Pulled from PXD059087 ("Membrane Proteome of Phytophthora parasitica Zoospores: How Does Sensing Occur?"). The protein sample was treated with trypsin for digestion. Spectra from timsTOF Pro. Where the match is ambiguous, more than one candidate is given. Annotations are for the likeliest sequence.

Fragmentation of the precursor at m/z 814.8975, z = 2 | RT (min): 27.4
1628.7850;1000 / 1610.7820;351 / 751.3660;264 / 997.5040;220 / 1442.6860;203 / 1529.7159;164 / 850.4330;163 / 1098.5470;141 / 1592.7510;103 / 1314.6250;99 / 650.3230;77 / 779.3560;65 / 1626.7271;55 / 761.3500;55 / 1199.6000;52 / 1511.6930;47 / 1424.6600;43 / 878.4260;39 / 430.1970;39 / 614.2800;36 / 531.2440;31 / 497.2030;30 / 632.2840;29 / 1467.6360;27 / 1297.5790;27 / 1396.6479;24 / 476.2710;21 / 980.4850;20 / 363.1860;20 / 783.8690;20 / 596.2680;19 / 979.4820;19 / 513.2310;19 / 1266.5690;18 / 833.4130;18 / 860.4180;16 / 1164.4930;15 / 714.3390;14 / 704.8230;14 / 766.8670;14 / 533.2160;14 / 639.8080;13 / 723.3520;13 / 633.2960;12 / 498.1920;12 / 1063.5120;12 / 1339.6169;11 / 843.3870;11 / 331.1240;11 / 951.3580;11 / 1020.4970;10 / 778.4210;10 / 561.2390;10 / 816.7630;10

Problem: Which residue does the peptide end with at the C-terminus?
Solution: K (lysine).

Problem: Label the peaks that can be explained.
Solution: 363.1860 y(3) +ESK; 476.2710 y(4) +L; 650.3230 y(5) +C[Propionamide]; 751.3660 y(6) +T; 850.4330 y(7) +V; 997.5040 y(8) +F; 1098.5470 y(9) +T; 1199.6000 y(10) +T; 1314.6250 y(11) +D; 1442.6860 y(12) +Q; 1529.7159 y(13) +S; 430.1970 b(4); 531.2440 b(5) +T; 632.2840 b(6) +T; 779.3560 b(7) +F; 878.4260 b(8) +V; 979.4820 b(9) +T; 633.2960 y(5)-17; 833.4130 y(7)-17; 980.4850 y(8)-17; 1424.6600 y(12)-18; 1511.6930 y(13)-18; 513.2310 b(5)-18; 614.2800 b(6)-18; 761.3500 b(7)-18; 860.4180 b(8)-18; 1628.7850 precursor; 331.1240 internal-SQD

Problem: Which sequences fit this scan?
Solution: VSQDTTFVTC[Propionamide]LESK
ID confidence: 0.90

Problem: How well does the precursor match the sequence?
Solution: From the calculated m/z, 814.8954, an error of +2.5 ppm follows.